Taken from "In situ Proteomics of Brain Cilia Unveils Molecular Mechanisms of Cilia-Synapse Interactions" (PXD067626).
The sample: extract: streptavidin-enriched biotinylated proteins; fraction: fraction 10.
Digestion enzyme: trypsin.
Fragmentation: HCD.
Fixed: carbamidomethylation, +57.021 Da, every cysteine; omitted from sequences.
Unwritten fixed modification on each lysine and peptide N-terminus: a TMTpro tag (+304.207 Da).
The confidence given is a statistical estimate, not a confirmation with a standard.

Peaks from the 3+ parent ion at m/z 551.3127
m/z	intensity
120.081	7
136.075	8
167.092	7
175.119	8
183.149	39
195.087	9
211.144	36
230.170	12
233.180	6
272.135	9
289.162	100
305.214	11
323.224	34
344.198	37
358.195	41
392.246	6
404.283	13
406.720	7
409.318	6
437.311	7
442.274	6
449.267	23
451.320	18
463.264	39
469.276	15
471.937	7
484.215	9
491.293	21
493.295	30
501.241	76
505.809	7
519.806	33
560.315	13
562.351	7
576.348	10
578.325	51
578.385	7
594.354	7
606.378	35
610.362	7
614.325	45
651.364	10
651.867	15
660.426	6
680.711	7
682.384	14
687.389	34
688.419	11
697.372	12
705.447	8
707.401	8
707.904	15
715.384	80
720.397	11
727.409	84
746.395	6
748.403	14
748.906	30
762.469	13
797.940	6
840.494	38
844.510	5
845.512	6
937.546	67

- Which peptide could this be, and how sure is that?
  WSHPLLIPDNR
Posterior probability: 0.99

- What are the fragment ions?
  - y1, 175.119
- internal-PL-CO, 183.149
- internal-PL, 211.144
- y2-NH3, 272.135
- y2, 289.162
- cleaved tag, 305.214
- b3++, 358.195
- b4++, 406.720
- internal-PLLI, 437.311
- b5++, 463.264
- y8++, 469.276
- y4-NH3, 484.215
- b1, 491.293
- y4, 501.241
- b6++, 519.806
- b2-H2O, 560.315
- b7++, 576.348
- b2, 578.325
- y5, 614.325
- b9++, 682.384
- a3, 687.389
- b3-H2O, 697.372
- b3, 715.384
- y6, 727.409
- y7, 840.494
- y8, 937.546

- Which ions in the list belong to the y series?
  y1, y2, y4, y5, y6, y7 and y8.

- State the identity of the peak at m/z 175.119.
  Peak at m/z 175.119, assigned y1: the last residue (R), charge 1+.

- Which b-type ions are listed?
  b1, b2, b3, b4, b5, b6, b7 and b9.